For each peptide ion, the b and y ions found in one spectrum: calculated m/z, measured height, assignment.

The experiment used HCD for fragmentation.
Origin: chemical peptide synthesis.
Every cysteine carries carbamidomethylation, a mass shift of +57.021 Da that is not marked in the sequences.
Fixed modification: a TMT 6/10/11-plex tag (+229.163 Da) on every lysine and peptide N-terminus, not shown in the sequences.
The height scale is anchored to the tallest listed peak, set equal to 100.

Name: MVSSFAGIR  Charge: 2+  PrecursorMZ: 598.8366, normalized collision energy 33
{"mz": 175.119, "i": 100} y(1); {"mz": 288.203, "i": 3} y(2); {"mz": 345.224, "i": 6} y(3); {"mz": 361.211, "i": 65} b(1); {"mz": 416.262, "i": 7} y(4); {"mz": 460.279, "i": 31} b(2)
{"mz": 547.311, "i": 14} b(3); {"mz": 563.330, "i": 6} y(5); {"mz": 634.343, "i": 30} b(4); {"mz": 650.362, "i": 11} y(6); {"mz": 737.394, "i": 36} y(7); {"mz": 781.412, "i": 27} b(5)
{"mz": 836.462, "i": 46} y(8); {"mz": 852.449, "i": 29} b(6); {"mz": 909.470, "i": 72} b(7); {"mz": 1022.554, "i": 20} b(8)

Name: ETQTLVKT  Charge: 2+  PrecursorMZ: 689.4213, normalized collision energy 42
{"mz": 359.213, "i": 56} b(1); {"mz": 460.260, "i": 36} b(2); {"mz": 477.323, "i": 51} y(2); {"mz": 576.392, "i": 37} y(3); {"mz": 588.319, "i": 56} b(3); {"mz": 629.892, "i": 12} b(7)^2
{"mz": 689.367, "i": 80} b(4); {"mz": 790.524, "i": 20} y(5); {"mz": 802.451, "i": 100} b(5); {"mz": 901.519, "i": 52} b(6); {"mz": 1019.630, "i": 14} y(7)

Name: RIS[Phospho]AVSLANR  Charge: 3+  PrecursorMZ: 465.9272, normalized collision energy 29
{"mz": 175.119, "i": 34} y(1); {"mz": 193.639, "i": 18} b(1)^2; {"mz": 237.145, "i": 3} y(4)^2; {"mz": 250.181, "i": 8} b(2)^2; {"mz": 289.162, "i": 4} y(2); {"mz": 333.681, "i": 26} b(3)^2
{"mz": 360.199, "i": 28} y(3); {"mz": 369.199, "i": 10} b(4)^2; {"mz": 418.733, "i": 39} b(5)^2; {"mz": 462.249, "i": 7} b(6)^2; {"mz": 473.283, "i": 28} y(4); {"mz": 518.791, "i": 3} b(7)^2
{"mz": 554.310, "i": 13} b(8)^2; {"mz": 560.315, "i": 100} y(5); {"mz": 611.331, "i": 10} b(9)^2; {"mz": 659.383, "i": 26} y(6); {"mz": 730.421, "i": 39} y(7)

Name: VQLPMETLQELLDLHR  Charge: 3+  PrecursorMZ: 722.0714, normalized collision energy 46
{"mz": 175.119, "i": 43} y(1); {"mz": 312.178, "i": 8} y(2); {"mz": 329.239, "i": 26} b(1); {"mz": 425.262, "i": 35} y(3); {"mz": 457.297, "i": 100} b(2); {"mz": 540.289, "i": 11} y(4)
{"mz": 570.381, "i": 95} b(3); {"mz": 653.373, "i": 11} y(5); {"mz": 667.434, "i": 7} b(4); {"mz": 766.457, "i": 8} y(6); {"mz": 798.474, "i": 18} b(5); {"mz": 895.500, "i": 8} y(7)
{"mz": 927.517, "i": 14} b(6); {"mz": 1023.558, "i": 5} y(8); {"mz": 1028.565, "i": 5} b(7)